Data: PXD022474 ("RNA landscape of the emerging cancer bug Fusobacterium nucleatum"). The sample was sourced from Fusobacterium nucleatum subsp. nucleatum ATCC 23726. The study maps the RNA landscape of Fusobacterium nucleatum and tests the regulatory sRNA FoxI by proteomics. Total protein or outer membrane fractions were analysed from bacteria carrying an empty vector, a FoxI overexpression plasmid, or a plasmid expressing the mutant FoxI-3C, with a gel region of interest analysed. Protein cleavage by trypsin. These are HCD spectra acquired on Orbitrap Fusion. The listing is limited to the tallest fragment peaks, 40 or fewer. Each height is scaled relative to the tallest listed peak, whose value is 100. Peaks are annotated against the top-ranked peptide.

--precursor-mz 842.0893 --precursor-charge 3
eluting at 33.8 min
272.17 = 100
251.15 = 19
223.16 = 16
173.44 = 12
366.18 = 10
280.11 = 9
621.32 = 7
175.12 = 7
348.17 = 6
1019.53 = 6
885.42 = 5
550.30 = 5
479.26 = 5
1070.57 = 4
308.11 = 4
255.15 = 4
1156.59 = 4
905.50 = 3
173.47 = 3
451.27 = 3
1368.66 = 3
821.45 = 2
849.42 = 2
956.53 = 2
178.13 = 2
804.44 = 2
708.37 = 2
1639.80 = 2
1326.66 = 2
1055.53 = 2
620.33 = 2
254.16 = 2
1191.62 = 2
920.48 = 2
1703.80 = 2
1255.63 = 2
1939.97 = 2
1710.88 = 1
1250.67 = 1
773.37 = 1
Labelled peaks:
m/z 272.17: y2
m/z 251.15: b2
m/z 223.16: a2
m/z 366.18: b3
m/z 175.12: y1
m/z 348.17: b3-H2O
m/z 1019.53: y9
m/z 550.30: b5
m/z 479.26: b4
m/z 255.15: y2-NH3
m/z 1156.59: y10
m/z 451.27: a4
m/z 1368.66: b13
m/z 821.45: b8
m/z 849.42: y7
m/z 708.37: b7
m/z 1326.66: y12
m/z 1703.80: y15
Putative IDs:
#1 HLDIAASLTM(+15.99)EGLHGIIDAYDPR: 0.99
Elemental formula: C110H174N30O36S; Intensity explained: 73%; Bonds covered: 12 of 22; Source protein: Histidine ammonia-lyase 1 (hutH1, Q8RFC2); Observed mass: 2523.246 Da